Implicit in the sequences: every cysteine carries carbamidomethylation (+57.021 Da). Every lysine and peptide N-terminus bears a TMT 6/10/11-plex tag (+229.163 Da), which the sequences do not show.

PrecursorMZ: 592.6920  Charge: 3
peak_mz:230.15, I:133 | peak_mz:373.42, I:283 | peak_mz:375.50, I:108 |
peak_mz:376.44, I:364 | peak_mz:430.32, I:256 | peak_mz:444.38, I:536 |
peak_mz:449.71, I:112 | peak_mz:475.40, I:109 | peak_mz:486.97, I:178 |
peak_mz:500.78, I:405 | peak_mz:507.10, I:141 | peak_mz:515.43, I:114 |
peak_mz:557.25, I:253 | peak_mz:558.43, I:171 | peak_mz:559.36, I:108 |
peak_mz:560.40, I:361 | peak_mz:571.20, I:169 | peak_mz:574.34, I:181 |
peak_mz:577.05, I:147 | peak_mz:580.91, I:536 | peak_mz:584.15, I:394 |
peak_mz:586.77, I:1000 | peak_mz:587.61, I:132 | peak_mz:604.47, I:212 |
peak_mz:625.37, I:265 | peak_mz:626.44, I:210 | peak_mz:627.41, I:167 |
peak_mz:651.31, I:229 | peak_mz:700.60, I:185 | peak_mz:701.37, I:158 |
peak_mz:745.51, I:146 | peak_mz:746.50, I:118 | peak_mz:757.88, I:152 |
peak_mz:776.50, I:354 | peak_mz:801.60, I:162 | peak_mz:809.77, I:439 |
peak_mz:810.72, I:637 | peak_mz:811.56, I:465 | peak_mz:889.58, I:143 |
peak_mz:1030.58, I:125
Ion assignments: 444.38 b3++ | 500.78 b4++ | 376.44 y1 | 776.50 y5 | 651.31 b7++ | 604.47 y3 | 889.58 y6 | 475.40 y2
Best candidate: KYHIGDEVK, probability 0.99
Theoretical neutral mass: 1775.0550 Da; Explained intensity: 23%; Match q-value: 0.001; Organism: Homo sapiens; Measured neutral mass: 1775.054 Da

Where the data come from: This one is from Homo sapiens. The proteins underwent trypsin digestion. Fragmentation: CID; instrument: Orbitrap Fusion Lumos. MS2 resolution: low (0.5 m/z tolerance).